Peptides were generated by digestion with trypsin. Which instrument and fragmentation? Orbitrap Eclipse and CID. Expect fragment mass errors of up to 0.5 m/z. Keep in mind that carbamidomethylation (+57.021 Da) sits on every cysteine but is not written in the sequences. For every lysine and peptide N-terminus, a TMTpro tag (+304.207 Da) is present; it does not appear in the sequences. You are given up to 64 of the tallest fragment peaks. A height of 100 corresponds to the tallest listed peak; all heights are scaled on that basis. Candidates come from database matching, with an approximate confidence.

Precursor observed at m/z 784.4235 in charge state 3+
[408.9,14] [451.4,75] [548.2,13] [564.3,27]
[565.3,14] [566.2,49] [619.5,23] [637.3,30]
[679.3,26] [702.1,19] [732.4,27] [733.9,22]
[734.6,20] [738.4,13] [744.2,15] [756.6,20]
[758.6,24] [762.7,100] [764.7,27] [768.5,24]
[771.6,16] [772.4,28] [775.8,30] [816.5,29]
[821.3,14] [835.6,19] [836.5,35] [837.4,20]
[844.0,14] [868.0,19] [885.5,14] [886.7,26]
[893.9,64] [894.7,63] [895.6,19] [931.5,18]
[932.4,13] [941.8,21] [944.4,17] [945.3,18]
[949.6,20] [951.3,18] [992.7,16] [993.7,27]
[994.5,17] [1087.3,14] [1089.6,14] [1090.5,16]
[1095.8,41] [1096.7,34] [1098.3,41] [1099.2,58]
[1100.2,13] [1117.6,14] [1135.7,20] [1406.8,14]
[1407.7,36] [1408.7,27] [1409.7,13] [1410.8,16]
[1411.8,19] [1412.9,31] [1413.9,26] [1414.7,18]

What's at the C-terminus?
The residue is lysine (K).

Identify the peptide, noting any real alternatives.
1. YLYVTYNGQEHDIK, firm, 99%

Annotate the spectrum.
408.9 [y4++] | 451.4 [y1+] | 564.3 [y2+] | 566.2 [y7++] | 679.3 [y3+] | 768.5 [b10++] | 816.5 [y4+] | 944.4 [b5+] | 951.3 [b13++] | 1089.6 [b6-H2O+] | 1406.8 [b9+] | 1407.7 [y9+] | 1408.7 [y9+ 13C]